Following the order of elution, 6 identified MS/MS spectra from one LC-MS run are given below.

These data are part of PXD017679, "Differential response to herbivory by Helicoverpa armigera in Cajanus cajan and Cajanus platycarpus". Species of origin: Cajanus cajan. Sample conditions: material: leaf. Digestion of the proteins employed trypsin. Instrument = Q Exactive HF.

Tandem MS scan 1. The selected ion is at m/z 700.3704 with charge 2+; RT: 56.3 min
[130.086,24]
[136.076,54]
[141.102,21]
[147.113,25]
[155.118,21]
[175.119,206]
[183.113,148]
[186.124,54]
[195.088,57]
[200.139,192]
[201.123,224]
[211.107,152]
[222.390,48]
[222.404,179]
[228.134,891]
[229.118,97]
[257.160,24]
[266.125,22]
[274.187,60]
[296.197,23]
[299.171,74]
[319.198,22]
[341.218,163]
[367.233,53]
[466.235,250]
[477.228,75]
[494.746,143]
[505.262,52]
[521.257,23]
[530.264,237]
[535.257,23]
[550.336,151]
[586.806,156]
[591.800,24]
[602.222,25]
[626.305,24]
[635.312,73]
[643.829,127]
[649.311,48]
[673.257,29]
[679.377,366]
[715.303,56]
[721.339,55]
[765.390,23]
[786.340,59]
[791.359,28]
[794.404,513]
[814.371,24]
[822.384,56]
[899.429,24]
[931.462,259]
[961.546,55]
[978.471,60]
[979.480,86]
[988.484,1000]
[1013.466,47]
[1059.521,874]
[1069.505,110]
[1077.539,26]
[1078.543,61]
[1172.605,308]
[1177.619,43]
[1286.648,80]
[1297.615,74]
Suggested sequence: INLAGHDEYIVR
Chance of being right: 0.99
Other possibilities: -
Mods: none
Precursor error: +0.5 ppm
Annotation:
  136.076 immonium Y
  175.119 y(1)
  195.088 int(GH)
  200.139 a(2)
  211.107 b(2)-NH3
  228.134 b(2)
  257.160 y(2)-NH3
  266.125 int(AGH)
  274.187 y(2)
  299.171 int(NLA)
  341.218 b(3)
  466.235 y(7)^2
  494.746 y(8)^2
  521.257 y(9)-H2O^2
  530.264 y(9)^2
  550.336 y(4)
  586.806 y(10)^2
  635.312 y(11)-NH3^2
  643.829 y(11)^2
  679.377 y(5)
  794.404 y(6)
  931.462 y(7)
  988.484 y(8)
  1013.466 b(9)
  1059.521 y(9)
  1172.605 y(10)
  1286.648 y(11)
Probable co-eluting peptide: VEFDDEGKVVGVTSEGETAK/3 at m/z 699.34, with y(1) 147.113, b(2) 229.118, y(3) 319.198, y(5) 505.262, y(7) 721.339, y(8) 822.384, y(10) 978.471, y(11) 1077.539

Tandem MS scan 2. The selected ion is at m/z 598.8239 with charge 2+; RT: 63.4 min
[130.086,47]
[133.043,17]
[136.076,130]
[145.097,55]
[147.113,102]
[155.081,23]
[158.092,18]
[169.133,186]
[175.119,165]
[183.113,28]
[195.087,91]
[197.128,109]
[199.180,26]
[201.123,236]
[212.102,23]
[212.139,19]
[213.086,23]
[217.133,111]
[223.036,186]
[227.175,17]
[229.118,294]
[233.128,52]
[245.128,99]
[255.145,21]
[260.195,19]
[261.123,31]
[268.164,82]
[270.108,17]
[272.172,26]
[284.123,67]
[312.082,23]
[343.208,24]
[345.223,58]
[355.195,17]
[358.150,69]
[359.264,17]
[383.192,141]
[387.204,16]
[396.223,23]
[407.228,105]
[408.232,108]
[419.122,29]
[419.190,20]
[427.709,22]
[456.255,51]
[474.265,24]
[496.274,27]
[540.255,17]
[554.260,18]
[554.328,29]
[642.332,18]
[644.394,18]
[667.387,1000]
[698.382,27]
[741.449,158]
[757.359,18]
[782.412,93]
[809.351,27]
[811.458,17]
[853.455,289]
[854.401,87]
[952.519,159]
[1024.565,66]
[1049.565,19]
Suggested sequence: FPVADPNLAPR
Chance of being right: 0.99
Other possibilities: -
Mods: none
Precursor error: -1.4 ppm
Annotation:
  158.092 y(1)-NH3
  169.133 int(PV-CO)
  175.119 y(1)
  197.128 int(PV)
  212.102 int(PN)
  213.086 int(DP)
  217.133 a(2)
  245.128 b(2)
  255.145 y(2)-NH3
  268.164 int(PVA)
  272.172 y(2)
  284.123 int(ADP)
  343.208 y(3)
  383.192 int(PVAD)
  396.223 int(PNLA)
  667.387 y(6)
  782.412 y(7)
  853.455 y(8)
  952.519 y(9)
  1049.565 y(10)

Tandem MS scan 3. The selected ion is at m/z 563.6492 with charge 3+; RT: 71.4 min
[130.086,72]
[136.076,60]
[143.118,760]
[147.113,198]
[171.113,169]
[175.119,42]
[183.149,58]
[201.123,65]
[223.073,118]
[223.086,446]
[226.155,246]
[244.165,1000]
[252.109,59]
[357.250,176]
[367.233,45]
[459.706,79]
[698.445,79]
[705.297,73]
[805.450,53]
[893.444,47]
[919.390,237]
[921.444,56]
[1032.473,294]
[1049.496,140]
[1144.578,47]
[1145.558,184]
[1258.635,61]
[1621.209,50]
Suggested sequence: AVQDLNHNVDIILPK
Chance of being right: 0.90
Other possibilities: -
Mods: none
Precursor error: +0.0 ppm
Annotation:
  130.086 y(1)-NH3
  143.118 a(2)
  147.113 y(1)
  171.113 b(2)
  226.155 y(2)-H2O
  244.165 y(2)
  252.109 int(NH)
  357.250 y(3)
  698.445 y(6)

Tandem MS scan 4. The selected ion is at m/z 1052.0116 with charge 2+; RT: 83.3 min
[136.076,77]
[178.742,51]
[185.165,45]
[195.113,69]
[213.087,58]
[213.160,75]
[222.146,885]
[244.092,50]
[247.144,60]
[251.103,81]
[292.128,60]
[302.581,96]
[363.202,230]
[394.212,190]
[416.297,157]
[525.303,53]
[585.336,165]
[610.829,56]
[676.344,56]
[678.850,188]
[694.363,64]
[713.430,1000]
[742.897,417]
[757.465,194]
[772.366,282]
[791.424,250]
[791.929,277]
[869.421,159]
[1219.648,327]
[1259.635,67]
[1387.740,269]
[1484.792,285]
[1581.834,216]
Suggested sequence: DYQDPPPAPFFDPAELRK
Chance of being right: 0.90
Other possibilities: -
Mods: none
Precursor error: -1.1 ppm
Annotation:
  136.076 immonium Y
  195.113 int(PP)
  213.087 int(DP)
  244.092 int(QD)
  251.103 a(2)
  292.128 int(YQ)
  363.202 int(PPPA)
  416.297 y(3)
  694.363 y(12)^2
  713.430 y(6)
  742.897 y(13)^2
  791.424 y(14)^2
  791.929 y(14)^2+i
  1219.648 y(10)
  1387.740 y(12)
  1484.792 y(13)
  1581.834 y(14)

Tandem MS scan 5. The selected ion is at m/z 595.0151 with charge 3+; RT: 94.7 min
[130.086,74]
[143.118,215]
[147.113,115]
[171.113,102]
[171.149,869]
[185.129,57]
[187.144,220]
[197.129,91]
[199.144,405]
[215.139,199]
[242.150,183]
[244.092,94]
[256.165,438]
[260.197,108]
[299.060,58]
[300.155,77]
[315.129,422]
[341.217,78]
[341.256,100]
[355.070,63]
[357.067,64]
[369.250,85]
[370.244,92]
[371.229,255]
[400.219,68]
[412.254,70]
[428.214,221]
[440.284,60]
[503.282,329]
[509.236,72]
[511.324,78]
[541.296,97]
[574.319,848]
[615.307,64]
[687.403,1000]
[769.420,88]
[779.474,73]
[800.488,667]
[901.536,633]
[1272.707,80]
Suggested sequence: VVGLAAGSNITLLADQIK
Chance of being right: 0.99
Other possibilities: -
Mods: none
Precursor error: -0.9 ppm
Annotation:
  130.086 y(1)-NH3
  143.118 int(GL-CO)
  147.113 y(1)
  171.113 int(GL)
  171.149 a(2)
  185.129 int(LA)
  187.144 int(IT-CO)
  197.129 int(IT-H2O)
  199.144 b(2)
  215.139 int(IT)
  242.150 int(QI)
  244.092 int(DQ)
  256.165 b(3)
  260.197 y(2)
  300.155 int(LAD)
  315.129 int(ADQ)
  341.217 int(VGLA)
  341.256 a(4)
  369.250 b(4)
  370.244 y(3)-H2O
  371.229 y(3)-NH3
  428.214 int(LADQ)
  440.284 b(5)
  503.282 y(4)
  511.324 b(6)
  574.319 y(5)
  687.403 y(6)
  769.420 b(9)
  800.488 y(7)
  901.536 y(8)
  1272.707 y(12)

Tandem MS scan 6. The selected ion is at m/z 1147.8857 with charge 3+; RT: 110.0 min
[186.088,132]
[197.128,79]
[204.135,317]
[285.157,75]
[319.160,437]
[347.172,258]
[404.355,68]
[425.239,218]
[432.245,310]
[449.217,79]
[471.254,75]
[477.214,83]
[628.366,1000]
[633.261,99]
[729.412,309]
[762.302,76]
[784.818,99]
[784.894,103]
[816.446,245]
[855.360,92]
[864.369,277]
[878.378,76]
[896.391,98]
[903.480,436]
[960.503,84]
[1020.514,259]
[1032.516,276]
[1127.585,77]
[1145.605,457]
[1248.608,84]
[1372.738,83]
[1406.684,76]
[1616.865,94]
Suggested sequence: QAFFGQTDAEGGFDANAVATANILESSTPVIDGK
Chance of being right: 0.90
Other possibilities: -
Mods: none
Precursor error: -0.6 ppm
Annotation:
  186.088 int(GQ)
  197.128 int(PV)
  204.135 y(2)
  285.157 int(NAV)
  319.160 y(3)
  347.172 b(3)
  425.239 int(PVID)
  432.245 y(4)
  477.214 b(4)-NH3
  628.366 y(6)
  729.412 y(7)
  816.446 y(8)
  878.378 b(8)-NH3
  903.480 y(9)
  1032.516 y(10)
  1127.585 y(11)-H2O
  1145.605 y(11)
  1372.738 y(13)